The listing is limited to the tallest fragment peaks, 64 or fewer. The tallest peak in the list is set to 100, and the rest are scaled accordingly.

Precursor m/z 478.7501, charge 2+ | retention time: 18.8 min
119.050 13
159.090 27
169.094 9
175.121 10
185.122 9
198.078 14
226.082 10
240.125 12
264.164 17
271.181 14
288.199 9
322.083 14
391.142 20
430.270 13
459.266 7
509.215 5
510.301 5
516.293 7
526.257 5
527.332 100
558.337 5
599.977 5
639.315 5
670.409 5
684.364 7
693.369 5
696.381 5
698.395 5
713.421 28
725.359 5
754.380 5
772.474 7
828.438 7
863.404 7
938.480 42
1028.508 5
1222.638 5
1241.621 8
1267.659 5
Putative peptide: QDWPAALR (99%)
Mods: none
Elemental formula: C43H65N13O12
Theoretical neutral mass: 955.4876 Da
Error: -2.0 ppm
Explained intensity: 52%
Bonds covered: 6 of 7
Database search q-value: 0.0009
Fragment annotation: 159.090 (imm. W) | 175.121 (y1) | 226.082 (b2-H2O) | 264.164 (y5++) | 271.181 (y2-NH3) | 288.199 (y2) | 430.270 (y4) | 509.215 (b4-H2O) | 510.301 (y5-NH3) | 527.332 (y5) | 696.381 (y6-NH3) | 713.421 (y6) | 828.438 (y7)

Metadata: The study checks expression of a recombinant fusion protein (MPB70 C-terminal region with the SARS-CoV-2 spike receptor-binding domain) in Mycobacterium bovis BCG. Culture filtrate and cell lysate of parental BCG and recombinant BCG 70C-RBD were separated by SDS-PAGE, and bands near 40 and 60 kDa were analysed by LC-MS/MS. Proteolysis: trypsin. The peptides were measured on TripleTOF 5600.